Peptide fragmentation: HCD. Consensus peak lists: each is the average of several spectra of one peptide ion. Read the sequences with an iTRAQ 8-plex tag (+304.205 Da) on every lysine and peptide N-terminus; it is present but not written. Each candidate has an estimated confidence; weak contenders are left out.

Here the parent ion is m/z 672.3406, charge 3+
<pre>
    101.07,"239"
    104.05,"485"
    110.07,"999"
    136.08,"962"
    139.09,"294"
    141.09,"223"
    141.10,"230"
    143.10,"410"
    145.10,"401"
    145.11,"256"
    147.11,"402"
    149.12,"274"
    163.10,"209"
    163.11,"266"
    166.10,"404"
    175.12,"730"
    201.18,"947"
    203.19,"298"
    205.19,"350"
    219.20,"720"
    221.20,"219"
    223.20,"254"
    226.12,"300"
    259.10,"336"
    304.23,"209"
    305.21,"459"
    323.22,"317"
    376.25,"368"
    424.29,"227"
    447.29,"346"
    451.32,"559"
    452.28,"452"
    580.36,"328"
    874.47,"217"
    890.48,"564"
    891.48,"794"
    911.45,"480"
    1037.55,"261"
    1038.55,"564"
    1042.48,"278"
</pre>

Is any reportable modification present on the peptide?
Yes, as follows: deamidation on N5.

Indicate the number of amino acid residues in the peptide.
Peptide length = 12 residues.

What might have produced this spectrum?
AAFSN(deam)DMVYMEK
Conf.: 0.99

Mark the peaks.
Imm-Y = 136.08, y1 = 451.32, Imm-M = 104.05, b6 = 911.45, tag ion = 305.21, b1 = 376.25, b2 = 447.29, y2 = 580.36, b7 = 1042.48, y4 = 874.47

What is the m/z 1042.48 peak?
The ion b7 gives the peak at m/z 1042.48; it corresponds to the first 7 residues (AAFSNDM), charge 1+.

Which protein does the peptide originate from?
Biotin carboxylase (accC, P24182), residues 191 to 202.

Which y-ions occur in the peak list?
y1, y2 and y4.

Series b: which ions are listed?
b1, b2, b6 and b7.